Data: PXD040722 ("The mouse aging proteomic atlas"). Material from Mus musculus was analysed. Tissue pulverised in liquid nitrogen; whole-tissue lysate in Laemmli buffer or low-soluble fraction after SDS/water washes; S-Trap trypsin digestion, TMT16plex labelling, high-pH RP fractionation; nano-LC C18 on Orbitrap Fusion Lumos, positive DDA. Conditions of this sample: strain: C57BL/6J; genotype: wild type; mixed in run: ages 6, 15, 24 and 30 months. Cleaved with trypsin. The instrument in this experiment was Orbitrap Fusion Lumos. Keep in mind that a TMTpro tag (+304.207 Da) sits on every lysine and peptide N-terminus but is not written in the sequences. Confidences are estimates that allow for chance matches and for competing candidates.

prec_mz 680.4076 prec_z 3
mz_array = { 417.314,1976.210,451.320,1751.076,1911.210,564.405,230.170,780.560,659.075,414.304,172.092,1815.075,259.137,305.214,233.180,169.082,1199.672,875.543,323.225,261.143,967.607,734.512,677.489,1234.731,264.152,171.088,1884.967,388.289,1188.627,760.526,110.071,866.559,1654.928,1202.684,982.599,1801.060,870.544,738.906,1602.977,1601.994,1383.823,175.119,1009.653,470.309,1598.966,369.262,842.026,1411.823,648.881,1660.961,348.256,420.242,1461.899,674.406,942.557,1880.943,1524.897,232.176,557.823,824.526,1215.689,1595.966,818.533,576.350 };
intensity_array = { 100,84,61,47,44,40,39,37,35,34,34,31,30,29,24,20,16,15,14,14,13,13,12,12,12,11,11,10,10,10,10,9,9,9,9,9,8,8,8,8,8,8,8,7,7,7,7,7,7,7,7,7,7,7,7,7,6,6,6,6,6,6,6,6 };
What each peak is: y1 +K 451.320, y2 +L 564.405, y3 +I 677.489, y4 +M[Oxidation] 824.526, b1^2 +K 369.262, b2 +E 866.559, b3 +T 967.607, b4^2 +M[Oxidation] 557.823, b5 +T 1215.689, y4-CH4SO 760.526, b8-CH4SO 1524.897, precursor-CH4SO^3 659.075, precursor-H2O^3 674.406, cleaved tag 305.214
Rank 1: KETM[Oxidation]TM[Oxidation]ILK - 0.99
Mods: oxidation on M4 and oxidation on M6; Formula: C71[13C]21H162N14[15N]6O25S2; Mass error: +1.1 ppm; Intensity explained: 22%; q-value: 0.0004; From protein: Ribosomal protein S6 kinase alpha-3 (Rps6ka3, P18654); Position in protein: 274-282; Protein's organism: Mus musculus; Neutral mass: 2038.201 Da; Order taken from the database: none